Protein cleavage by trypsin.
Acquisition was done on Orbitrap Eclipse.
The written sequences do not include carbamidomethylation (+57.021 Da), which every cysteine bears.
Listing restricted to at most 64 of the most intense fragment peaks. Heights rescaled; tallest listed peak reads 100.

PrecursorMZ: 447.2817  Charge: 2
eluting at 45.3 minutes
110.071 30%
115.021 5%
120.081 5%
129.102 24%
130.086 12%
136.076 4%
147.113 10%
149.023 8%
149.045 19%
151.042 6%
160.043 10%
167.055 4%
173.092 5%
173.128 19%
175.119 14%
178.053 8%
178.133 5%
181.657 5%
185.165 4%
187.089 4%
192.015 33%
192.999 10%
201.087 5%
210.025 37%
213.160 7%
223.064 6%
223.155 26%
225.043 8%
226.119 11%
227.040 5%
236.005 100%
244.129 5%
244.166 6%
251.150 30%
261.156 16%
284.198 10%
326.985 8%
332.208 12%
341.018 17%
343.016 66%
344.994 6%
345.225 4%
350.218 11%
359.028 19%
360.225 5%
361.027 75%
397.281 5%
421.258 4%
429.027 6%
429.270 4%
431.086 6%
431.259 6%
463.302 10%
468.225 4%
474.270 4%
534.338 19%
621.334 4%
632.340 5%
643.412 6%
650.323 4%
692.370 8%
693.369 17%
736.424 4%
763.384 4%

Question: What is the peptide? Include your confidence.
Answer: HLVLAVNK
Posterior probability: 0.99

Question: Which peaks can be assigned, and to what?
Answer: 147.113 y_1, 261.156 y_2, 360.225 y_3, 431.259 y_4, 643.412 y_6, 251.150 b_2, 350.218 b_3, 463.302 b_4, 534.338 b_5, 129.102 y_1-18, 130.086 y_1-17, 244.129 y_2-17, 332.208 b_3-18, 223.155 a_2, 284.198 VLA internal, 397.281 LVLA internal, 110.071 Imm-H
Probable co-eluting peptide: AEAFEAVR (2+, m/z 446.73): 175.119 y_1, 201.087 b_2, 345.225 y_3, 474.270 y_4, 621.334 y_5, 692.370 y_6